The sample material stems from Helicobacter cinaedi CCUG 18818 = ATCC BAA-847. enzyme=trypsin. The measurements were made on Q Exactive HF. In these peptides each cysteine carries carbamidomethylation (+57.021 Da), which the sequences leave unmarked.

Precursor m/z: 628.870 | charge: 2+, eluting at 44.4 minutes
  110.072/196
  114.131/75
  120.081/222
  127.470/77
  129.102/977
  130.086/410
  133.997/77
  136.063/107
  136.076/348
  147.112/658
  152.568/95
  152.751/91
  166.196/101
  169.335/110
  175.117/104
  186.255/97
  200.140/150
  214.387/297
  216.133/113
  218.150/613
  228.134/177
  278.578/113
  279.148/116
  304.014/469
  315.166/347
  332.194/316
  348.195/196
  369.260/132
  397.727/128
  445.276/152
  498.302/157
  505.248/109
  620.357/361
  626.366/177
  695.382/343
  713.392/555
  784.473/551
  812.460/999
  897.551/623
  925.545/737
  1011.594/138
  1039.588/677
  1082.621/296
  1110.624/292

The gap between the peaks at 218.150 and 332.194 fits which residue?
Delta = 114.044; match: asparagine (N) (residue mass 114.043).

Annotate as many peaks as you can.
y1 +K 147.112
y2 +A 218.150
y3 +N 332.194
y4 +L 445.276
b3 +RIV 369.260
b4 +E 498.302
b5 +Q 626.366
b6 +S 713.392
b7 +V 812.460
b8 +L 925.545
b9 +N 1039.588
b10 +A 1110.624
y1-H2O 129.102
y1-NH3 130.086
y2-H2O 200.140
y3-NH3 315.166
y10-H2O 1082.621
b6-H2O 695.382
b6-H2O²⁺ 348.195
b7-H2O²⁺ 397.727
a8 897.551
a9 1011.594
p-NH3²⁺ 620.357
int. LN 228.134

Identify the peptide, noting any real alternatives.
1. RIVEQSVLNAK (prob. 99%)

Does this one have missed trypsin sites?
1, located after R1.